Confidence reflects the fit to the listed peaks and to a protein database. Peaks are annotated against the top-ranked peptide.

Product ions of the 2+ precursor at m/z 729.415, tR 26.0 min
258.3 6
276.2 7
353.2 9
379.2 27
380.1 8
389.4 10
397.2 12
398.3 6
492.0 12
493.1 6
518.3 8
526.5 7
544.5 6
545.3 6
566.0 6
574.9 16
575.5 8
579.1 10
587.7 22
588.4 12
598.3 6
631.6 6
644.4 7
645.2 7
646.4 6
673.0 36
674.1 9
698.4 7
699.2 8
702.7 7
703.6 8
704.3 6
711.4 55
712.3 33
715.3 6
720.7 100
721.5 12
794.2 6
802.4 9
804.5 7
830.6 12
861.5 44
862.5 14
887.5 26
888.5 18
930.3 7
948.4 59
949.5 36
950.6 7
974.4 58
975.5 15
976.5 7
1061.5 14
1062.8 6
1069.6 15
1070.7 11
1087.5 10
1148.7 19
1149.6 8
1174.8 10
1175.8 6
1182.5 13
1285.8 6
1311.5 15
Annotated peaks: -
Leading candidate: unknown

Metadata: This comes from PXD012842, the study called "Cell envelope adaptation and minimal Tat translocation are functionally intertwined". The sample analysed here came from Bacillus subtilis subsp. subtilis. Protease used: trypsin. Instrument used: LTQ Orbitrap. Fragmentation used: CID. Low-resolution MS/MS; allow 0.5 m/z on fragment masses.